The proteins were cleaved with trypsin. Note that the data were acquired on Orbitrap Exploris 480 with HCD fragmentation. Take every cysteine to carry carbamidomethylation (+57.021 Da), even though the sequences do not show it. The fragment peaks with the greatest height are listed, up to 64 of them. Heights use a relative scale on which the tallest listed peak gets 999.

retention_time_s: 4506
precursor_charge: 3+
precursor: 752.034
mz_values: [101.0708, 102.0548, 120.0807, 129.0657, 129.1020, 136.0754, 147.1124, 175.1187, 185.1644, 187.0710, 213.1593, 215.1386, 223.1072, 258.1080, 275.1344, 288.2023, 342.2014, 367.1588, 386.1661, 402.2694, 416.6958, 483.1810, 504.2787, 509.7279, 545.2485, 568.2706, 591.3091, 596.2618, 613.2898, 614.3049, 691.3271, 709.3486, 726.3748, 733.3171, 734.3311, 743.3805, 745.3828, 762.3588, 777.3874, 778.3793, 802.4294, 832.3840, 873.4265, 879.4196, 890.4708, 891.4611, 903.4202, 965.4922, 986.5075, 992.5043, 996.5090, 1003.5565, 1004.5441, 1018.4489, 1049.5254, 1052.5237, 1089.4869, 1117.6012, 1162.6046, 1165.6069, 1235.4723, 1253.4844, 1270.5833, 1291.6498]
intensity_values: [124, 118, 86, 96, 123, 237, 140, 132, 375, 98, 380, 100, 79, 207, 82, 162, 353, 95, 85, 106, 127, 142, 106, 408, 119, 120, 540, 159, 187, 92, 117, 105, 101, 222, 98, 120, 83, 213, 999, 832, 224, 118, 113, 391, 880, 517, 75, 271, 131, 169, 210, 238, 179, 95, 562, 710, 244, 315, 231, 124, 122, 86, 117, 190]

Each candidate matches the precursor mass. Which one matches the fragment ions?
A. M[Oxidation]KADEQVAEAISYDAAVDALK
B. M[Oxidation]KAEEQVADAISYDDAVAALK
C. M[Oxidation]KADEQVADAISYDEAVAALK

Answer: B
b and y ion matches: 9 for A, 15 for B and 2 for C.

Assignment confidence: very high
Peak assignments:
Q immonium: 101.0708
E immonium: 102.0548
y1-H2O: 129.1020
Y immonium: 136.0754
y1: 147.1124
b6^2: 367.1588
y4: 402.2694
b7^2: 416.6958
b9^2: 509.7279
b10^2: 545.2485
b6: 733.3171
y8: 802.4294
b7: 832.3840
b8: 903.4202
y9: 965.4922
b9: 1018.4489
y10: 1052.5237
b10: 1089.4869
y11: 1165.6069
Probable co-eluting peptide: AGEQNLLWSSEIR, charge 2, m/z 751.88; its peaks: b2 129.0657, y1 175.1187, b3 258.1080, y2 288.2023, b4 386.1661, y4 504.2787, y5 591.3091, b6 613.2898, b7 726.3748, y6 777.3874, y7 890.4708, y8 1003.5565, y9 1117.6012